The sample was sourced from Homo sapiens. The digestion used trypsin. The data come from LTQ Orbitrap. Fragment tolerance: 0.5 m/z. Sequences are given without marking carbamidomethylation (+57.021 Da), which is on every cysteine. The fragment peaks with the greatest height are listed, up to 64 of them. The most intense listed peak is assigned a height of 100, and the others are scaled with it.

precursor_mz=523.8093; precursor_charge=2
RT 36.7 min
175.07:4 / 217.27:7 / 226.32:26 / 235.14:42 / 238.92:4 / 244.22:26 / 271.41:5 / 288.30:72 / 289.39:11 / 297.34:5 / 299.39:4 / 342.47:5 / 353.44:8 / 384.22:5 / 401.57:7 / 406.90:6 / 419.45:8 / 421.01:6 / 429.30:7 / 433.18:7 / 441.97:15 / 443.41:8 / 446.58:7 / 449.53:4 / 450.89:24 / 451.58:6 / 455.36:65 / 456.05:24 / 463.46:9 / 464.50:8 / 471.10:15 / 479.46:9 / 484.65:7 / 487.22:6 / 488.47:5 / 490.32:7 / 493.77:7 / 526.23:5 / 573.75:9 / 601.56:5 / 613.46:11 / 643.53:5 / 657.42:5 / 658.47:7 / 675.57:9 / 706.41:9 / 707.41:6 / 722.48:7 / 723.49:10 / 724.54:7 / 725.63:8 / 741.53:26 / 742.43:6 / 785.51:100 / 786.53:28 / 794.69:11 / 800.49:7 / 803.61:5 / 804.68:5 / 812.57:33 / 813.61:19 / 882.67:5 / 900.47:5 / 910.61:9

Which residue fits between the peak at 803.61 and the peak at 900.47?
The gap equals 96.86 and corresponds to proline (P), which has a residue mass of 97.05.

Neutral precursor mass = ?
The calculation (m/z − 1.00728) × 2 returns 1045.604 Da.

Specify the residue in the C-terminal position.
Lysine (K).

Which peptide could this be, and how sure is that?
HPAQALGKPK, almost certain

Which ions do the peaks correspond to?
y2 = 244.22; y4 = 429.30; y6 = 613.46; y7 = 741.53; y8 = 812.57; y8^2 = 406.90; y9^2 = 455.36; b2 = 235.14; b8 = 803.61; b9 = 900.47; b9^2 = 450.89; y7-H2O = 723.49; b2-H2O = 217.27; b3-H2O = 288.30; b5-H2O = 487.22; b7-H2O = 657.42; b7-NH3 = 658.47; b8-H2O = 785.51; y7+i = 742.43; b8-H2O+i = 786.53; y8+i = 813.61

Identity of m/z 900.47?
That's b9 at m/z 900.47, in other words the first 9 residues (HPAQALGKP), charge 1+.

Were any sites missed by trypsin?
Zero missed sites.